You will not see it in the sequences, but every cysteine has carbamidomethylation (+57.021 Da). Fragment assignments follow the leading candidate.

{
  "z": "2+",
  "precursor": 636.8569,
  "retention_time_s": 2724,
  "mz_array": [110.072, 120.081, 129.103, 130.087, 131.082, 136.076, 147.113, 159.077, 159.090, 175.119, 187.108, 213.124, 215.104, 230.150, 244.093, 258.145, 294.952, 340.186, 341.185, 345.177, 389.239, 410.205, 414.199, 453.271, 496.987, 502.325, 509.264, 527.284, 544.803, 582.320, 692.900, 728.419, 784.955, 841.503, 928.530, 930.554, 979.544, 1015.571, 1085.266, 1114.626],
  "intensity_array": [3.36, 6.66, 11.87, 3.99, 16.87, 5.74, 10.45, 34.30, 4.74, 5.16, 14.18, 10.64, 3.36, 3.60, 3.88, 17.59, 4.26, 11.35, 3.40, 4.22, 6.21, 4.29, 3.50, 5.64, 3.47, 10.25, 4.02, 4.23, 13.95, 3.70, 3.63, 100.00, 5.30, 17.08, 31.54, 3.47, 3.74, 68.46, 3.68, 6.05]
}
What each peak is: 129.103 y1-H2O | 130.087 y1-NH3 | 131.082 a2 | 147.113 y1 | 159.077 b2 | 187.108 internal VS | 230.150 a3 | 258.145 b3 | 340.186 internal LPE | 345.177 b4 | 389.239 y3 | 414.199 b5-H2O | 453.271 internal LPEL | 502.325 y4 | 527.284 b6-H2O | 728.419 y6 | 841.503 y7 | 928.530 y8 | 979.544 b10-H2O | 1015.571 y9 | 1114.626 y10
Best hit: SAVSSLPELLEK (firm)
Mods: none
Calculated monoisotopic mass: 1271.6973 Da
Share of listed intensity explained: 80%
Bonds covered: 8 of 11
Protein: Sec1 family domain-containing protein 1 (SCFD1, Q8WVM8)
Location: 384-395
Precursor neutral mass: 1271.699 Da
Residues whose order the peaks leave open: S1-A2, P7-E8, L10-E11

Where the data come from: Sample organism: Homo sapiens. How were the ions fragmented? By HCD.